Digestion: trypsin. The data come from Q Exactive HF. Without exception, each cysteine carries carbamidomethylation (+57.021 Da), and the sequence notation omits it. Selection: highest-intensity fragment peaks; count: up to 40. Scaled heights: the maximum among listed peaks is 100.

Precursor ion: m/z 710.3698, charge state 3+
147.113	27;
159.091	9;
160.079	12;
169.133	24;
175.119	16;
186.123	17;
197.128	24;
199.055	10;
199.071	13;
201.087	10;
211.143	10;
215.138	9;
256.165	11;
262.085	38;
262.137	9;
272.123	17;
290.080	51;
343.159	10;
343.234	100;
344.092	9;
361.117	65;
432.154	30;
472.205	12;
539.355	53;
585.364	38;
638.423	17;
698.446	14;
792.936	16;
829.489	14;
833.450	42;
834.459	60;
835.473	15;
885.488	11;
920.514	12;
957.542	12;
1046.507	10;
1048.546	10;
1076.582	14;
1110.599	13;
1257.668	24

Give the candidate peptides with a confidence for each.
CEAAIAAGKFDDEIVPVPVK (prob. 0.99)

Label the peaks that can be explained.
{"147.113": "y1+", "169.133": "int. VP-CO", "186.123": "int. GK", "197.128": "int. VP", "201.087": "int. EA", "256.165": "int. AAI", "262.085": "a2+", "272.123": "int. EAA", "290.080": "b2+", "343.234": "y3+", "361.117": "b3+", "432.154": "b4+", "539.355": "y5+", "638.423": "y6+", "792.936": "y15++", "920.514": "y18++", "1110.599": "y10+", "1257.668": "y11+"}

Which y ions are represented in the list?
y1, y3, y5, y6, y10, y11, y15 and y18.

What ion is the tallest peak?
At m/z 343.234 the ion is y3+, which denotes the last 3 residues (PVK), charge 1+.

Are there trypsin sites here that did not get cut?
Number missed: 1, directly after K9.